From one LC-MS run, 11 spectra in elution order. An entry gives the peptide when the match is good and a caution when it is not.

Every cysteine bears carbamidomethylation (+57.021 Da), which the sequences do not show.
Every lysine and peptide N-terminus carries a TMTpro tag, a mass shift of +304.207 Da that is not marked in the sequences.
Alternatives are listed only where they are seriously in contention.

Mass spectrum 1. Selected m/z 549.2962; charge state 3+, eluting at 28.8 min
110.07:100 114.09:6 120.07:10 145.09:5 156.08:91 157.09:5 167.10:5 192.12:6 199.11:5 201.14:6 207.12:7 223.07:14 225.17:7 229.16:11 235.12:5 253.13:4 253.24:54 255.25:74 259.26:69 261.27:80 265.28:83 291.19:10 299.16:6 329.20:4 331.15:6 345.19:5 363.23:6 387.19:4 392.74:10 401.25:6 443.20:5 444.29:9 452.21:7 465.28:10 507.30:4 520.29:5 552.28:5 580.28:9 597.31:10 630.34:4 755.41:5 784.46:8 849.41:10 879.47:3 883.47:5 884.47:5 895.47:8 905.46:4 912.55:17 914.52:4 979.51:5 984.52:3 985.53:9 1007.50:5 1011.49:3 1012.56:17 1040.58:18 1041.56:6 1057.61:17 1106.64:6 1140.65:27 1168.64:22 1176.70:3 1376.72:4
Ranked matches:
1. RPPEQQQPQPH: high, 95%
Error: +0.7 ppm
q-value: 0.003
Matched peaks: 156.08 y1; 253.13 y2; 784.46 b4; 392.74 b4++; 1040.58 b6; 1168.64 b7; 235.12 y2-H2O; 1376.72 b9-NH3; 1140.65 a7; 452.21 int PPEQ; 110.07 imm. H

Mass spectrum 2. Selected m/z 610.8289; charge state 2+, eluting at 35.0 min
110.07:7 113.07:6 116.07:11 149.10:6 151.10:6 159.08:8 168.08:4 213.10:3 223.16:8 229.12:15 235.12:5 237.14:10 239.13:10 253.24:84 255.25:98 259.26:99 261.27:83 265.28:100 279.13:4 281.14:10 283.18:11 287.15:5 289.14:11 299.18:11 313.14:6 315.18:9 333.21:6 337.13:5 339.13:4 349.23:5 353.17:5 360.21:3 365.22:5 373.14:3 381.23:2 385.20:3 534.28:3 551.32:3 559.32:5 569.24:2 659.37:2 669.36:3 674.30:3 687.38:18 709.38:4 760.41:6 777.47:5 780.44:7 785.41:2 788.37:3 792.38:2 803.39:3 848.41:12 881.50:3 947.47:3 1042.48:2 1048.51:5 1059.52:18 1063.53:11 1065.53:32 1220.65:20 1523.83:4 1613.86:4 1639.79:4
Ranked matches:
1. NDQGEVVR: moderate, 65%
Matched peaks: 559.32 y5; 687.38 y6; 534.28 b2; 848.41 b5; 947.47 b6; 1220.65 precursor

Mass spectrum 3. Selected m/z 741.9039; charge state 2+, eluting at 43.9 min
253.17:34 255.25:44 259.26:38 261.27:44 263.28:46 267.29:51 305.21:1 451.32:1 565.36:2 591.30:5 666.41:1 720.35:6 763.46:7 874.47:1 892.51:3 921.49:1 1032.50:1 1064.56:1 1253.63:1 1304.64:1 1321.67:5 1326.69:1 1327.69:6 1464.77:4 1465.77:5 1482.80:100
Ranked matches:
1. NGDEPTNK: high, 90%
Error: -2.6 ppm
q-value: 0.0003
Matched peaks: 451.32 y1; 565.36 y2; 666.41 y3; 763.46 y4; 892.51 y5; 1064.56 y7; 591.30 b3; 720.35 b4; 1032.50 b7; 1482.80 precursor; 305.21 intact tag

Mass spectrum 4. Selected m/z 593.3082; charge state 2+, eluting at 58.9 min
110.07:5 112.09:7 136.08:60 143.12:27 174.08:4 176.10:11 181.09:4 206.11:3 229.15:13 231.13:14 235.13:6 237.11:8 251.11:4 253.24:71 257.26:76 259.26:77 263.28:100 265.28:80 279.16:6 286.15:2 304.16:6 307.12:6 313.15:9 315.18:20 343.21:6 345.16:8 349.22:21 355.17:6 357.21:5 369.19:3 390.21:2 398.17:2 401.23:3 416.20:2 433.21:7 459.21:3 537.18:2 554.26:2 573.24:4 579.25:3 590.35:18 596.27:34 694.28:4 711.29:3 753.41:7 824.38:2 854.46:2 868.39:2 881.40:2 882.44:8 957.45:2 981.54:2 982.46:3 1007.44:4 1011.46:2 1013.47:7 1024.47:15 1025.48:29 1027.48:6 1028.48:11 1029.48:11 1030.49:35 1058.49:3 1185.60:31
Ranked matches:
1. GLDYEER: moderate, 80%
Matched peaks: 304.16 y2; 433.21 y3; 596.27 y4; 711.29 y5; 824.38 y6; 590.35 b3; 753.41 b4; 882.44 b5; 286.15 y2-H2O; 579.25 y4-NH3; 694.28 y5-NH3; 854.46 a5; 1185.60 precursor; 112.09 imm. R-NH3; 136.08 imm. Y

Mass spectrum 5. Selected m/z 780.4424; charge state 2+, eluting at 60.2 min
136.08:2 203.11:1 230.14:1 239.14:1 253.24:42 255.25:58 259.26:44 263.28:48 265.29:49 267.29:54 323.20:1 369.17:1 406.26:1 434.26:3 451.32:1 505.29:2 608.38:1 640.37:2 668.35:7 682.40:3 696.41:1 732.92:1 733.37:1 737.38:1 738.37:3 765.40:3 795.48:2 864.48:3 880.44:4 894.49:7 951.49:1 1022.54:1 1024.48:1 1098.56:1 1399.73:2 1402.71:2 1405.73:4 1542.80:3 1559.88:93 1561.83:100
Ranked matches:
1. ETTEVSASK: moderate, 70%
Matched peaks: 451.32 y1; 795.48 y5; 434.26 b1; 765.40 b4; 864.48 b5; 951.49 b6; 1022.54 b7; 406.26 a1; 1559.88 precursor

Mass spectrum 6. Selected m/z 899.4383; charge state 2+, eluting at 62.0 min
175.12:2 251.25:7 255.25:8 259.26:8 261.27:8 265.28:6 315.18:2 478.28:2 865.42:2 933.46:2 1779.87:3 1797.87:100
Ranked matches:
1. SGPNSADSANDGFVR: low, 60%
Matched peaks: 175.12 y1; 478.28 y4; 865.42 y8; 933.46 b7; 1797.87 precursor

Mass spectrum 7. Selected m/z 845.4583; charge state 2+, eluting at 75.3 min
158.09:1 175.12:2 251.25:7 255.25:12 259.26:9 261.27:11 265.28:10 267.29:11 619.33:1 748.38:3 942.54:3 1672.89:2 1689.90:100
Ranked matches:
1. NEAEPTTNIQIR: high, 90%
Error: +0.1 ppm
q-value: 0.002
Matched peaks: 175.12 y1; 942.54 y8; 619.33 b3; 748.38 b4; 158.09 y1-NH3; 1689.90 precursor

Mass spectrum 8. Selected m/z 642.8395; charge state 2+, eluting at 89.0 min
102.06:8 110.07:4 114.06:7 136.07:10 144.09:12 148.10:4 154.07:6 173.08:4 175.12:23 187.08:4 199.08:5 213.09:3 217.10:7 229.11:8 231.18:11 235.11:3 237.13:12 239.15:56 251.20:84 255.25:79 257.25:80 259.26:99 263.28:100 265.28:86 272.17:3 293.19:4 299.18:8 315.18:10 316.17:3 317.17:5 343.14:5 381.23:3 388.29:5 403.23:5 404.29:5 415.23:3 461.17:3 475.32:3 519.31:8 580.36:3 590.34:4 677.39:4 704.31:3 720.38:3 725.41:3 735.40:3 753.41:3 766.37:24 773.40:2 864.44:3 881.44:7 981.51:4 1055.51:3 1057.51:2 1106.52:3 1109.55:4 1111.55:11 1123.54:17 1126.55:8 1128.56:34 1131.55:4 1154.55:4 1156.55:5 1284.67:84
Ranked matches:
1. VDFSEVER: moderate, 75%
Matched peaks: 175.12 y1; 403.23 y3; 766.37 y6; 404.29 b1; 519.31 b2; 753.41 b4; 981.51 b6; 735.40 b4-H2O; 864.44 b5-H2O; 725.41 a4; 1284.67 precursor; 102.06 imm. E

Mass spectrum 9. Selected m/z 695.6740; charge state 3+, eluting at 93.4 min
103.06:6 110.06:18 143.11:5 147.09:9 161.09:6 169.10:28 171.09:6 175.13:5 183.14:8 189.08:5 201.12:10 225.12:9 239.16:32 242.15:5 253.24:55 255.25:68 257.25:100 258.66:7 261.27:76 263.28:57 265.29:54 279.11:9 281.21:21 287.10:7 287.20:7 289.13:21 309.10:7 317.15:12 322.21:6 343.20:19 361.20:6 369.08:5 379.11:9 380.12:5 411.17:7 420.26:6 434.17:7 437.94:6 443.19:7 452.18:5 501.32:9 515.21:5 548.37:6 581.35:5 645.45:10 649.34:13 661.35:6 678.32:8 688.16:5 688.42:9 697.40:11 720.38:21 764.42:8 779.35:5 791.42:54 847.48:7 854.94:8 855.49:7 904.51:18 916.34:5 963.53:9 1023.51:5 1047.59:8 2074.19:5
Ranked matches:
1. TQDAAIQATPASSSFDGN: moderate, 75%
Matched peaks: 452.18 y4; 649.34 b3; 720.38 b4; 791.42 b5; 904.51 b6; 287.10 y3-H2O; 434.17 y4-H2O

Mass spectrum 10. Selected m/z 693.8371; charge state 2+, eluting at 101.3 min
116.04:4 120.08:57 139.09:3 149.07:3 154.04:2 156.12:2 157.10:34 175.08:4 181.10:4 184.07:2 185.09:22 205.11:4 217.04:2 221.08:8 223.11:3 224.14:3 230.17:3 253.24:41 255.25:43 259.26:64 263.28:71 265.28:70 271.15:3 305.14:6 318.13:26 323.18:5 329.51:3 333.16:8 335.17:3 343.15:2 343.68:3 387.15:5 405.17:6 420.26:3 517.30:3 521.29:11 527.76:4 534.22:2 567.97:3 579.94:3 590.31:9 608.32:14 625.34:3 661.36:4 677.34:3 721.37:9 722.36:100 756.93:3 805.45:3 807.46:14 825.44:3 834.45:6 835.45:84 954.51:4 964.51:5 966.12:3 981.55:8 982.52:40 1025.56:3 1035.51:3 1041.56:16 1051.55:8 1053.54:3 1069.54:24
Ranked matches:
1. DTSNIFSPSD: very high, 99%
Error: -2.8 ppm
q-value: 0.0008
Matched peaks: 221.08 y2; 318.13 y3; 405.17 y4; 521.29 b2; 608.32 b3; 722.36 b4; 835.45 b5; 982.52 b6; 1069.54 b7; 387.15 y4-H2O; 534.22 y5-H2O; 590.31 b3-H2O; 964.51 b6-H2O; 1051.55 b7-H2O; 807.46 a5; 1041.56 a7; 157.10 int SP-CO; 185.09 int SP; 120.08 imm. F

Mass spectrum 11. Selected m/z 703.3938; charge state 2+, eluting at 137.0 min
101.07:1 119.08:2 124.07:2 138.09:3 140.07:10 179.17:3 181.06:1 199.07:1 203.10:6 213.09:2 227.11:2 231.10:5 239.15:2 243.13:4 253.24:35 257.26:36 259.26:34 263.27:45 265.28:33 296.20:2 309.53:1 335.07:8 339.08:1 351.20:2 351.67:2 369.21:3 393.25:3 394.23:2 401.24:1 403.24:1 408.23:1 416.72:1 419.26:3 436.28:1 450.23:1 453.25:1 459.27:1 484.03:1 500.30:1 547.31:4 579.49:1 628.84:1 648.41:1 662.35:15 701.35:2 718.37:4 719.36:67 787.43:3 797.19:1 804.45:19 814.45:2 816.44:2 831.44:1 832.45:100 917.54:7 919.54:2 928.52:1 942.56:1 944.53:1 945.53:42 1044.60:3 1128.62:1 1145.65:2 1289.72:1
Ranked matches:
1. NQDGLLVTEL: very high, 99%
Error: -3.9 ppm
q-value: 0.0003
Matched peaks: 419.26 b1; 547.31 b2; 719.36 b4; 832.45 b5; 945.53 b6; 1044.60 b7; 1145.65 b8; 243.13 y2-H2O; 701.35 b4-H2O; 1128.62 b8-NH3; 804.45 a5; 203.10 int TE-CO; 231.10 int TE

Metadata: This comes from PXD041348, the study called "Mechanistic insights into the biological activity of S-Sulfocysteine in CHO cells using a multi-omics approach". Sample from Cricetulus griseus. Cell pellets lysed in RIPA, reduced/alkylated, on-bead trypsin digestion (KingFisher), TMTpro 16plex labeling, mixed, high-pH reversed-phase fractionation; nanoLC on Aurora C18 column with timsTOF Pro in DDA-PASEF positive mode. Experimental condition: run type: fraction series; strain: CHO-K1 GS; material: cells; extract: tryptic peptides, high pH reversed-phase fraction; fraction: fraction 1. enzyme=trypsin. Source instrument: timsTOF Pro.